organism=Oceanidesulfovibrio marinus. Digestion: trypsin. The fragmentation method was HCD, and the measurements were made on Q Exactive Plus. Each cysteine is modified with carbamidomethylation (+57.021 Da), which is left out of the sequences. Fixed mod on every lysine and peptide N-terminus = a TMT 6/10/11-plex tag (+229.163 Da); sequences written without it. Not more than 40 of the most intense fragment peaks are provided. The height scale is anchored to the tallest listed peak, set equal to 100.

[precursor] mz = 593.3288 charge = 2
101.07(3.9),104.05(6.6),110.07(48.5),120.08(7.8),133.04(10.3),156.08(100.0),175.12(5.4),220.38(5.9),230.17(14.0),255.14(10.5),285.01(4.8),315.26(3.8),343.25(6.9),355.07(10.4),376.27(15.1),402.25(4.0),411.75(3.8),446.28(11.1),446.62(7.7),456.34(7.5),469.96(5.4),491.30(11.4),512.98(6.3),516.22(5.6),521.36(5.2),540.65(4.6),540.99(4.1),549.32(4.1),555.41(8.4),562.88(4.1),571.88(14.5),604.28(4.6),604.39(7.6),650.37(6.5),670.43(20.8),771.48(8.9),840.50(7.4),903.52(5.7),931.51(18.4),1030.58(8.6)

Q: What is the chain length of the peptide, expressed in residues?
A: Residues: 8.

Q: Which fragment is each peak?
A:
156.08  y1 +H
255.14  y2 +V
516.22  y4 +TC
343.25  b1 +I
456.34  b2 +L
555.41  b3 +V
670.43  b4 +D
771.48  b5 +T
931.51  b6 +C
1030.58  b7 +V
315.26  a1
903.52  a6
110.07  immonium H
133.04  immonium C(cam)
230.17  whole tag

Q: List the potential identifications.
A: ILVDTCVH (0.99)

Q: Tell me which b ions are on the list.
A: b1, b2, b3, b4, b5, b6 and b7.